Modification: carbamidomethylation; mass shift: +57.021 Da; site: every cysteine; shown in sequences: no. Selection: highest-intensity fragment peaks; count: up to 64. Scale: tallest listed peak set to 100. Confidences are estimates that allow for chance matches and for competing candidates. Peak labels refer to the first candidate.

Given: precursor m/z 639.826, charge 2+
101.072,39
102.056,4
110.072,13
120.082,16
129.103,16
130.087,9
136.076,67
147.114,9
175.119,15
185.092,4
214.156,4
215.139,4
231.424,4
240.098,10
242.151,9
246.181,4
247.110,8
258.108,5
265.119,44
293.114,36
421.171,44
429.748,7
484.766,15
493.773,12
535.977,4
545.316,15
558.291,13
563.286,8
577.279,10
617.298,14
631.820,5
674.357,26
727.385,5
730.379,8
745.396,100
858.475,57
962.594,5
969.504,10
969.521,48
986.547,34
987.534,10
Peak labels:
175.119 y1 +R
858.475 y7
429.748 y7 2+
986.547 y8 +Q
493.773 y8 2+
558.291 y9 2+ +E
293.114 b2 +YE
421.171 b3 +Q
969.521 y8-NH3
265.119 a2
240.098 int EQ-H2O
247.110 int M[Oxidation]V
258.108 int EQ
101.072 Q immonium
102.056 E immonium
136.076 Y immonium
Proposed peptides:
1. YEQPIM[Oxidation]VLNR (0.75)
Neutral mass: 1277.637 Da

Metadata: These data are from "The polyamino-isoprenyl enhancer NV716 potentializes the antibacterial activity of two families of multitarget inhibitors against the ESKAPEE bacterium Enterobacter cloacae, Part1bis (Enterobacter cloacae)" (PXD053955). Origin (species): Enterobacter cloacae. Experimental condition: strain: ATCC 23355; material: cell lysate; extract: streptavidin enrichment of click-labelled proteins. The proteins underwent trypsin digestion. Instrument = Q Exactive Plus. These are deconvoluted peaks, so an ion of higher charge, the precursor included, can appear at its 1+ m/z.